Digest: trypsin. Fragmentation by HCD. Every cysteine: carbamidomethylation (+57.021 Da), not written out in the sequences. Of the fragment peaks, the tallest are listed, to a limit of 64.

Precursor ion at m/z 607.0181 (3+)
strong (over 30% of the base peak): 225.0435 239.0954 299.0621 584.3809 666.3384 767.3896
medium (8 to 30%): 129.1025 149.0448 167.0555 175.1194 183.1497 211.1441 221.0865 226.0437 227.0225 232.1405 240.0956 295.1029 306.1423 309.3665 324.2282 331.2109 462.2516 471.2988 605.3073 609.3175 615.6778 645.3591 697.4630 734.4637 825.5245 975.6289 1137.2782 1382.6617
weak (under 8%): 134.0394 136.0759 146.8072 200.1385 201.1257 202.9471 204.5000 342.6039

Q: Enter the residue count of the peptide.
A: Residue count: 16.

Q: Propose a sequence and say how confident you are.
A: IPLLFLQNITGFMVGR (almost certain, 99%)

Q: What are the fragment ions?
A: 175.1194: y1, 183.1497: a2, 211.1441: b2, 232.1405: y2, 306.1423: internal-TGF, 324.2282: b3, 331.2109: y3, 462.2516: y4, 471.2988: internal-PLLF, 584.3809: b5, 609.3175: y5, 666.3384: y6, 697.4630: b6, 767.3896: y7, 825.5245: b7

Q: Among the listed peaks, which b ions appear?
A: b2, b3, b5, b6 and b7.